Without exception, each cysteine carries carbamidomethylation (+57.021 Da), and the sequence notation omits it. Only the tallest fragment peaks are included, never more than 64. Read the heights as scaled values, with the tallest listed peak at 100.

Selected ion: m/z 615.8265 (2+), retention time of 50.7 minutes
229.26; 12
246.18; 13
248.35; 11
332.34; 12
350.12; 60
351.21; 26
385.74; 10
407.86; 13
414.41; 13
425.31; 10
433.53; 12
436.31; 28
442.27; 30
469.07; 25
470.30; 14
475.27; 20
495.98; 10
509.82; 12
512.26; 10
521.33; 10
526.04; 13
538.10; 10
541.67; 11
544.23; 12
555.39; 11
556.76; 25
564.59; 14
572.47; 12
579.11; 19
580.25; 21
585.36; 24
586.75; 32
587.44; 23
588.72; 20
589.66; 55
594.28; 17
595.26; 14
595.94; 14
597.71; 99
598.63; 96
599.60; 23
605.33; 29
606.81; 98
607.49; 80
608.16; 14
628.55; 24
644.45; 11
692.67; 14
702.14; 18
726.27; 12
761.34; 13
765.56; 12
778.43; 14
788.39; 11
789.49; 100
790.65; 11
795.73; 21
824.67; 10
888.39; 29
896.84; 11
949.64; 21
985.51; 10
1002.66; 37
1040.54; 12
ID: NNNVSFLTTSK[Label:13C(6)] - almost certain
Calculated monoisotopic mass: 1229.6347 Da
Precursor error: +3.0 ppm
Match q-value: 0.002
Precursor neutral mass: 1229.638 Da
Order taken from the database: N3-V4, S5-F6, L7-K11
Ion assignments:
  229.26 b2
  425.31 y4-NH3 or b4-NH3
  442.27 b4 or y4
  512.26 b5-NH3
  555.39 y5
  606.81 precursor-H2O²⁺
  789.49 y7
  790.65 y7+i
  1002.66 y9

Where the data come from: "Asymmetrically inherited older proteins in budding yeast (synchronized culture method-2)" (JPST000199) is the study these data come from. Sample organism: Saccharomyces cerevisiae. Sample details: run type: fraction series; material: mother cells; time: one synchronized cell cycle from virgin G1 cells; fraction: 21. Digest: trypsin. The mass spectrometer was LTQ Orbitrap. Fragment m/z values are accurate only to about 0.5.